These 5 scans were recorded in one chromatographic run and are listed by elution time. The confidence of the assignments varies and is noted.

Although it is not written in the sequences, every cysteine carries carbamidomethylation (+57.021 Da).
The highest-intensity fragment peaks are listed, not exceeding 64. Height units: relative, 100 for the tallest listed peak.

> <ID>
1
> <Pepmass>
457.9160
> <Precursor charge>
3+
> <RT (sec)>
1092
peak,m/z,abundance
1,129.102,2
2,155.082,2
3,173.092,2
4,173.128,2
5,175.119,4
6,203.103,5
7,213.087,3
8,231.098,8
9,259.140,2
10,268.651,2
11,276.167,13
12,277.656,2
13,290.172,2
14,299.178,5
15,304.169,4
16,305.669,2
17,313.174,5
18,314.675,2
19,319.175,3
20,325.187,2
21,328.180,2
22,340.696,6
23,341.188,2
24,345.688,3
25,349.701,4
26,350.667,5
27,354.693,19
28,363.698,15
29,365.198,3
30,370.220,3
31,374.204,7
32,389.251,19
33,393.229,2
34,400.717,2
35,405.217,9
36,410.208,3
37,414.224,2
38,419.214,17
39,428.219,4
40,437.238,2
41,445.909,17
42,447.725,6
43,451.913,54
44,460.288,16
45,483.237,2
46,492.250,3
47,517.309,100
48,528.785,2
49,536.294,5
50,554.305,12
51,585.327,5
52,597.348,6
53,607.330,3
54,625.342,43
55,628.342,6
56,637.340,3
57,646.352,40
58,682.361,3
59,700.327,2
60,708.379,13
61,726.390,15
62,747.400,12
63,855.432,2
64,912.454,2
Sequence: AARAPSATEGALTR, 0.99
Ions assigned:
175.12: y_1 +R
276.17: y_2 +T
389.25: y_3 +L
460.29: y_4 +A
517.31: y_5 +G
646.35: y_6 +E
747.40: y_7 +T
374.20: y_7 2+
370.22: b_4
554.31: b_6 +PS
277.66: b_6 2+
625.34: b_7 +A
313.17: b_7 2+
726.39: b_8 +T
363.70: b_8 2+
855.43: b_9 +E
428.22: b_9 2+
912.45: b_10 +G
492.25: b_11 2+ +A
259.14: y_2-NH3
628.34: y_6-H2O
314.68: y_6-H2O 2+
365.20: y_7-H2O 2+
400.72: y_8-H2O 2+
536.29: b_6-H2O
268.65: b_6-H2O 2+
607.33: b_7-H2O
304.17: b_7-H2O 2+
708.38: b_8-H2O
354.69: b_8-H2O 2+
419.21: b_9-H2O 2+
447.73: b_10-H2O 2+
597.35: a_7
451.91: parent-H2O 3+
155.08: internal-AT-H2O
173.09: internal-AT
203.10: internal-TE-CO
213.09: internal-TE-H2O
231.10: internal-TE

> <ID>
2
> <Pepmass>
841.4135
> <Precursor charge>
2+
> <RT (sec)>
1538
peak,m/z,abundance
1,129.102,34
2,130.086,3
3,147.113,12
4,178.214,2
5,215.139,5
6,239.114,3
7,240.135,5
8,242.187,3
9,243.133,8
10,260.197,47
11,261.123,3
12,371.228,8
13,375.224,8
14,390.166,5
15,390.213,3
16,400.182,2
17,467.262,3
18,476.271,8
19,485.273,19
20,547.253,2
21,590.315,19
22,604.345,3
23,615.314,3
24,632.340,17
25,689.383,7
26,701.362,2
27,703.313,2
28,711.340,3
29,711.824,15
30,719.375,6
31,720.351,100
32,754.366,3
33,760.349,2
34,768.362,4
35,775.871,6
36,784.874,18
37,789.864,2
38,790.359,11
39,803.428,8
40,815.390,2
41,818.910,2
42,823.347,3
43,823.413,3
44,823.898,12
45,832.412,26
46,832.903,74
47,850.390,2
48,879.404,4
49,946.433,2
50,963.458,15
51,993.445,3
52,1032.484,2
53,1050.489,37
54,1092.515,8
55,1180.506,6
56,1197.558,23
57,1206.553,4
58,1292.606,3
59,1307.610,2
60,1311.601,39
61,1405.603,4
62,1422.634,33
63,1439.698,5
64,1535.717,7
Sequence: LEKNFSCNVNTDIK, 0.99
Ions assigned:
147.11: y_1 +K
260.20: y_2 +I
375.22: y_3 +D
476.27: y_4 +T
590.32: y_5 +N
689.38: y_6 +V
803.43: y_7 +N
963.46: y_8 +C
1050.49: y_9 +S
1197.56: y_10 +F
1311.60: y_11 +N
1439.70: y_12 +K
720.35: y_12 2+
784.87: y_13 2+ +E
243.13: b_2 +LE
371.23: b_3 +K
485.27: b_4 +N
632.34: b_5 +F
719.38: b_6 +S
879.40: b_7 +C
993.45: b_8 +N
1092.52: b_9 +V
1206.55: b_10 +N
1307.61: b_11 +T
1422.63: b_12 +D
711.82: b_12 2+
1535.72: b_13 +I
768.36: b_13 2+
129.10: y_1-H2O
130.09: y_1-NH3
242.19: y_2-H2O
946.43: y_8-NH3
1032.48: y_9-H2O
711.34: y_12-H2O 2+
775.87: y_13-H2O 2+
467.26: b_4-H2O
615.31: b_5-NH3
701.36: b_6-H2O
1405.60: b_12-NH3
703.31: b_12-NH3 2+
215.14: a_2
604.35: a_5
832.41: parent-H2O 2+
832.90: parent-NH3 2+
390.21: internal-KNF

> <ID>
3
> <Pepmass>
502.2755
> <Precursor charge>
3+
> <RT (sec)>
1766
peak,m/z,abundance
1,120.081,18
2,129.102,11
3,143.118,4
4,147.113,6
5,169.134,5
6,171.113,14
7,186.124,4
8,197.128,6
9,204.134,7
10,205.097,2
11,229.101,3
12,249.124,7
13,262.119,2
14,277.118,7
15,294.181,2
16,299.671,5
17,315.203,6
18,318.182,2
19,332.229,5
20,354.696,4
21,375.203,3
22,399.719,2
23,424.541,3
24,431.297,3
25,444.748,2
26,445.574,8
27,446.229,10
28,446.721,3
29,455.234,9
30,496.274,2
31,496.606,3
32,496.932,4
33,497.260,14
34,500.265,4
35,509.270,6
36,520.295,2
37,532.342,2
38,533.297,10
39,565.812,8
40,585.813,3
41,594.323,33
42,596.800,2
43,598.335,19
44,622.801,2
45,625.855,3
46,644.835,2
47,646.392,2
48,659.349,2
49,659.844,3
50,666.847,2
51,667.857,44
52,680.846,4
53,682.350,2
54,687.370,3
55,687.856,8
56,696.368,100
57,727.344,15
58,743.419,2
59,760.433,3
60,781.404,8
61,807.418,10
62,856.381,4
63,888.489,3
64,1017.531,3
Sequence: IGFGLEQNNTVKGK, 0.99
Ions assigned:
147.11: y_1 +K
204.13: y_2 +G
332.23: y_3 +K
431.30: y_4 +V
532.34: y_5 +T
646.39: y_6 +N
760.43: y_7 +N
888.49: y_8 +Q
444.75: y_8 2+
1017.53: y_9 +E
509.27: y_9 2+
565.81: y_10 2+ +L
594.32: y_11 2+ +G
667.86: y_12 2+ +F
445.57: y_12 3+
696.37: y_13 2+ +G
171.11: b_2 +IG
318.18: b_3 +F
375.20: b_4 +G
129.10: y_1-H2O
186.12: y_2-H2O
315.20: y_3-NH3
500.27: y_9-H2O 2+
585.81: y_11-NH3 2+
659.35: y_12-NH3 2+
687.86: y_13-NH3 2+
143.12: a_2
496.27: parent-H2O 3+
205.10: internal-GF
262.12: internal-GFG
120.08: imm. F
496.61: parent-H2O 3+ M+1

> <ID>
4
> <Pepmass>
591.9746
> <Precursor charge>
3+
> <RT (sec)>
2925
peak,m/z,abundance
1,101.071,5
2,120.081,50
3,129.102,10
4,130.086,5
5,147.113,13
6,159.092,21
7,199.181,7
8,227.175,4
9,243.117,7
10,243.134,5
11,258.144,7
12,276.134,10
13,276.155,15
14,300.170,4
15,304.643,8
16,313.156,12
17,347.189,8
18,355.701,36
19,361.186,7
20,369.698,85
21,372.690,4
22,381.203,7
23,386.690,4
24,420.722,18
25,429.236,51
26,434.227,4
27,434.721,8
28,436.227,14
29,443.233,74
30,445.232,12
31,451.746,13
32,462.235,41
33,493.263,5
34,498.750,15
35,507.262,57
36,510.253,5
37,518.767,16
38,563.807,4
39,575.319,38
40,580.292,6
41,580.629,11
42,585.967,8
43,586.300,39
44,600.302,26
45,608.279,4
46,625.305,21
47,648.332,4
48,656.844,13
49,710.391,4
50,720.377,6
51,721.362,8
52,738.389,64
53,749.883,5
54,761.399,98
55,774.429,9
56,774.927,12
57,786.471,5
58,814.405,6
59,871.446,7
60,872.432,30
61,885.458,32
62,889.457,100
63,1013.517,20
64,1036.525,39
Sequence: KGHSTNLFQWLWEK, 0.99
Ions assigned:
147.11: y_1 +K
276.16: y_2 +E
462.24: y_3 +W
575.32: y_4 +L
761.40: y_5 +W
381.20: y_5 2+
889.46: y_6 +Q
445.23: y_6 2+
1036.53: y_7 +F
518.77: y_7 2+
625.31: b_6
313.16: b_6 2+
738.39: b_7 +L
369.70: b_7 2+
885.46: b_8 +F
443.23: b_8 2+
1013.52: b_9 +Q
507.26: b_9 2+
600.30: b_10 2+ +W
656.84: b_11 2+ +L
749.88: b_12 2+ +W
814.41: b_13 2+ +E
129.10: y_1-H2O
130.09: y_1-NH3
258.14: y_2-H2O
372.69: y_5-NH3 2+
871.45: y_6-H2O
872.43: y_6-NH3
436.23: y_6-H2O 2+
510.25: y_7-NH3 2+
608.28: b_6-NH3
304.64: b_6-NH3 2+
720.38: b_7-H2O
721.36: b_7-NH3
361.19: b_7-NH3 2+
434.23: b_8-H2O 2+
434.72: b_8-NH3 2+
498.75: b_9-NH3 2+
648.33: b_11-NH3 2+
710.39: a_7
585.97: parent-H2O 3+
586.30: parent-NH3 3+
276.13: internal-FQ
300.17: internal-WL
101.07: imm. Q
120.08: imm. F
159.09: imm. W

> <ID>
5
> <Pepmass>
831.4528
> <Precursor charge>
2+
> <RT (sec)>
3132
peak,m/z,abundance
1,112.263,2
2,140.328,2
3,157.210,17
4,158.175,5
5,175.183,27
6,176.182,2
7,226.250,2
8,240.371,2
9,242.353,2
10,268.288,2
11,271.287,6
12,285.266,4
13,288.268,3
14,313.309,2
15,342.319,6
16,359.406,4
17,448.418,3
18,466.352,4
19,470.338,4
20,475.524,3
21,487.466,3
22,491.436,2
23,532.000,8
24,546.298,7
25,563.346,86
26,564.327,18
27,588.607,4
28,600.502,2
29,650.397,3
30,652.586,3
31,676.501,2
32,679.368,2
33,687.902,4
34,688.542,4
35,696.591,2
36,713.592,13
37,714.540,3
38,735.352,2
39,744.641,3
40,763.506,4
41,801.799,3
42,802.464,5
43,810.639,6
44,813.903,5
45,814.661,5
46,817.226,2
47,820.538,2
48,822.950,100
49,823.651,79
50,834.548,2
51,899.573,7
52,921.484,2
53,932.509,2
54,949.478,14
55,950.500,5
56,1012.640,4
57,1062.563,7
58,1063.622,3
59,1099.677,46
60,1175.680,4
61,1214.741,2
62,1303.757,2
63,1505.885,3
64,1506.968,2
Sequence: RQYDSIGELLQALR, 0.60
Ions assigned:
822.95: parent-NH3 2+

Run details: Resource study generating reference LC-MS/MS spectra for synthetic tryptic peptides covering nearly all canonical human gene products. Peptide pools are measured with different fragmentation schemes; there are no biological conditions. The method of fragmentation was HCD. Source: synthetic peptides.